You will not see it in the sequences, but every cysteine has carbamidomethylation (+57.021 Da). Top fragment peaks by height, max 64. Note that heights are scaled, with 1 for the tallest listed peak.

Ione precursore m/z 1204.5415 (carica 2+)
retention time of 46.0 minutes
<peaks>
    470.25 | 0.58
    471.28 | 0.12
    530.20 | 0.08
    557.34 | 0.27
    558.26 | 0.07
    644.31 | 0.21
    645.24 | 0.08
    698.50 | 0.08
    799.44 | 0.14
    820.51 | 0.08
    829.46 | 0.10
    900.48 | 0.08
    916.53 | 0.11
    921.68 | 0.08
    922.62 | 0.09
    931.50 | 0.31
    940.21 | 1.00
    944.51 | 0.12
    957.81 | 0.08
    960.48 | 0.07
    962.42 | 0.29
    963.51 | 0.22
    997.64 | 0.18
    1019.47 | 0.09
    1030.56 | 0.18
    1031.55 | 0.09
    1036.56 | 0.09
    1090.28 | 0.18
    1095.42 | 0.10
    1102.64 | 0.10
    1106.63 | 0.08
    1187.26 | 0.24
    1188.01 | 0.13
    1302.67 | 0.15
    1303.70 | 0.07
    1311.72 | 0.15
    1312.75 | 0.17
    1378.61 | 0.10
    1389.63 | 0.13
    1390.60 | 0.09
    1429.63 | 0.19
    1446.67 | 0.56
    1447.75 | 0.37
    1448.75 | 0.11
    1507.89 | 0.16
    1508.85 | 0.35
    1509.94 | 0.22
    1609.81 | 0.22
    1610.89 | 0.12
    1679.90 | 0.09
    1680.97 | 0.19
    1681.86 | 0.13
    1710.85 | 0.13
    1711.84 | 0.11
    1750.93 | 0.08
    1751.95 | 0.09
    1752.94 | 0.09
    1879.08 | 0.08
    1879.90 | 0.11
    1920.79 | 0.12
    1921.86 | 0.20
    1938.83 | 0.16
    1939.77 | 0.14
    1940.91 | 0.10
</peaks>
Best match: DLWDPATYGSSNANSNASSPPTR
Probability correct: 0.99
Other contenders: n/a
Modifications: none
Theoretical neutral mass: 2407.0676 Da
Protein match: Large ribosomal subunit protein mL46 (Tb07.26A24.460, Q57X87)
Location: 141-163
Observed mass: 2407.068 Da
Order not fixed by the main ion series: D1-W3, P5-A6, S11-A13, N16-A17, P20-R23
Marked peaks:
940.21	y19²⁺
470.25	y4
1446.67	y15
1447.75	y15+i
962.42	b8
557.34	y5
1609.81	y16
963.51	b8+i
644.31	y6
1921.86	b19-NH3
1429.63	y15-NH3
1030.56	y10
997.64	y20²⁺
1938.83	b19
1302.67	y13
799.44	b7
1939.77	b19+i
1710.85	y17
1389.63	y14
1610.89	y16+i
944.51	b8-H2O
1920.79	b19-H2O
471.28	y4+i
916.53	y9
1711.84	y17+i
1378.61	b13
829.46	y8
1031.55	y10+i
1019.47	b9
1390.60	y14+i
1106.63	b10
645.24	y6+i
530.20	b4
1879.08	y19
558.26	y5+i
1303.70	y13+i

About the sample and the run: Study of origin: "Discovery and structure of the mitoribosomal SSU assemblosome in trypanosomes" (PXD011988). The sample was sourced from Trypanosoma brucei brucei TREU927. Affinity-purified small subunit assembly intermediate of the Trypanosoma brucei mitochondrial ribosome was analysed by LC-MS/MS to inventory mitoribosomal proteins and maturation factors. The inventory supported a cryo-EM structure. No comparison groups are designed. Sample details: strain: TREU927; material: affinity-purified mitoribosomal small subunit assembly intermediate. The peptides result from digestion with trypsin. Mass spectrometer: LTQ Orbitrap Elite. Fragments were measured at unit resolution, so match them within 0.5 m/z.